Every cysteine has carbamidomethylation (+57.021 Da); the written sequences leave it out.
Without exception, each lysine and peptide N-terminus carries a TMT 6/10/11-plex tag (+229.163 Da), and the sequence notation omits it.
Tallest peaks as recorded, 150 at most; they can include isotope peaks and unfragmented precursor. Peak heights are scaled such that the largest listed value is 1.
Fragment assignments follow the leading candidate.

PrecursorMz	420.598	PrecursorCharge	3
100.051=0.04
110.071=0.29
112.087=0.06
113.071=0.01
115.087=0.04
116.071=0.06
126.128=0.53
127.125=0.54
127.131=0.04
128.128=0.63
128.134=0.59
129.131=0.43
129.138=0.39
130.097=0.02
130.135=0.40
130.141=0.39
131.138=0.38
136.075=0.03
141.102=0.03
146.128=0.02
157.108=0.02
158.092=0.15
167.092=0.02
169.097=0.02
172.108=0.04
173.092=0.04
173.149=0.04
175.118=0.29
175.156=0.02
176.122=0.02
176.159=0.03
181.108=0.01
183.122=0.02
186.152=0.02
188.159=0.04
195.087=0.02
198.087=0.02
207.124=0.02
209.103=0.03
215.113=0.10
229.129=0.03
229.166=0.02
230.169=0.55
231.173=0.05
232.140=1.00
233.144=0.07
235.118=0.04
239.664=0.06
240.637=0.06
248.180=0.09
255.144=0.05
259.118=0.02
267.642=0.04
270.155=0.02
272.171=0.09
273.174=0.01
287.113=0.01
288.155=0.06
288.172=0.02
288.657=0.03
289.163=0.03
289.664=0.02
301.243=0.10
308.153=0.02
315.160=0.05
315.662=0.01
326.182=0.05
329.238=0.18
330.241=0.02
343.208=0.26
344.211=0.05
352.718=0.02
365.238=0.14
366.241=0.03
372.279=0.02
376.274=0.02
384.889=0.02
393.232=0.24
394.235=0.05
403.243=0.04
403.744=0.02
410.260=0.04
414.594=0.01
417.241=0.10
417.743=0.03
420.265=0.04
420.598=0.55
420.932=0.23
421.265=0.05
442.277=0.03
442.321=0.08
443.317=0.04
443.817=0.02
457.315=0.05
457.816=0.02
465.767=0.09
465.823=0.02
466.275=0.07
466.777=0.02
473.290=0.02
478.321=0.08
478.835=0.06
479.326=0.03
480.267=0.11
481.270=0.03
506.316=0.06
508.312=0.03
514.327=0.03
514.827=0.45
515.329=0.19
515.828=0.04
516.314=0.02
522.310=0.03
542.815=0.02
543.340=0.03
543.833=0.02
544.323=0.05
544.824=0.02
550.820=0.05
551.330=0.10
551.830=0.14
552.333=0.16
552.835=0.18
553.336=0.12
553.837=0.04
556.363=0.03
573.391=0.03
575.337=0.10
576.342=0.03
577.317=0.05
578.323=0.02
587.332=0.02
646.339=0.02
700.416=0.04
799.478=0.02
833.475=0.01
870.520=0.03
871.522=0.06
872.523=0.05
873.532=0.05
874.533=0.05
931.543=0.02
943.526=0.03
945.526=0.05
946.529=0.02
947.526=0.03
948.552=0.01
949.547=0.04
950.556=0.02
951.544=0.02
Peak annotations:
175.118 y1 +R
232.140 y2 +G
352.718 y4²⁺ +KD
931.543 y6 +LN
466.275 y6²⁺
329.238 b1 +V
442.321 b2 +L
556.363 b3 +N
457.315 b4²⁺ +K
514.827 b5²⁺ +D
543.340 b6²⁺ +G
157.108 y1-H2O
158.092 y1-NH3
215.113 y2-NH3
506.316 b5-NH3²⁺
301.243 a1
414.594 precursor-H2O³⁺
420.598 precursor³⁺
587.332 int. NKD
700.416 int. LNKD
112.087 Imm-R-NH3
230.169 cleaved tag
126.128 reporter
127.125 reporter
127.131 reporter
128.128 reporter
128.134 reporter
129.131 reporter
129.138 reporter
130.135 reporter
130.141 reporter
131.138 reporter
176.122 y1+i
231.173 cleaved tag+i
233.144 y2+i
330.241 b1+i
420.932 precursor³⁺+i
421.265 precursor³⁺+2i
457.816 b4²⁺+i
466.777 y6²⁺+i
515.329 b5²⁺+i
515.828 b5²⁺+2i
Best candidate: VLNKDGR, near certain, 99%
Modified residues: only the fixed ones; Theoretical neutral mass: 1258.7763 Da; Bond coverage: 6 of 6; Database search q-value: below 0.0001; Organism: Mus musculus; Order not fixed by the main ion series: none

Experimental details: Material from Mus musculus was analysed. Recorded for this sample: material: CD4+ T cell blasts; extract: streptavidin affinity purification; mixed: p110δ-AviTag vs control pull-down, unstimulated vs TCR-stimulated. Proteolytic enzyme: trypsin. Mass spectrometer Q Exactive Plus, fragmentation HCD.